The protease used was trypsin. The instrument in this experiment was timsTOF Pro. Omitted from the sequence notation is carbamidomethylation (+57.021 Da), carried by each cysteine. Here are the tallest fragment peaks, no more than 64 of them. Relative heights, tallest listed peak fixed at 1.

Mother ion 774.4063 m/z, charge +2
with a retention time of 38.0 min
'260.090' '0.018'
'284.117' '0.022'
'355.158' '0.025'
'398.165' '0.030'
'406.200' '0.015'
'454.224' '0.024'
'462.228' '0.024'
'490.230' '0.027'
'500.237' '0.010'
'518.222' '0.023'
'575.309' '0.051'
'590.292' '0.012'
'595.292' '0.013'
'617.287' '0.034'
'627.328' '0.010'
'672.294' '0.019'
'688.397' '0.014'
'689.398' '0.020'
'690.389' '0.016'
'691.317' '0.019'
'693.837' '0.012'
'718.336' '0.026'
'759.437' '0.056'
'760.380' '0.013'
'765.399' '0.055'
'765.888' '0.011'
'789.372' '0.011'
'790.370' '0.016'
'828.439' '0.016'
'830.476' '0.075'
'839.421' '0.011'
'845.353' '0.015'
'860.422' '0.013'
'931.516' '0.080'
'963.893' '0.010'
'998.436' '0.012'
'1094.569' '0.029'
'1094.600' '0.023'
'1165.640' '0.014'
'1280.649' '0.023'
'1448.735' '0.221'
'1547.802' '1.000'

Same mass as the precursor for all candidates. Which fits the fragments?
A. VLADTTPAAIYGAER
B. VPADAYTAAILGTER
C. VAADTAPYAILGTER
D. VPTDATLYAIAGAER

Choice B, VPADAYTAAILGTER.

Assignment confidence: 99%
Assignments: y_4 = 462.23, y_5 = 575.31, y_6 = 688.40, y_7 = 759.44, y_8 = 830.48, y_9 = 931.52, y_10 = 1094.57, y_11 = 1165.64, y_12 = 1280.65, y_14 = 1448.74, b_5 = 454.22, b_6 = 617.29, b_7 = 718.34, b_8 = 789.37, b_9 = 860.42, parent-18(2+) = 765.40, parent-17(2+) = 765.89, parent = 1547.80, int PADA = 355.16, int PADAY = 518.22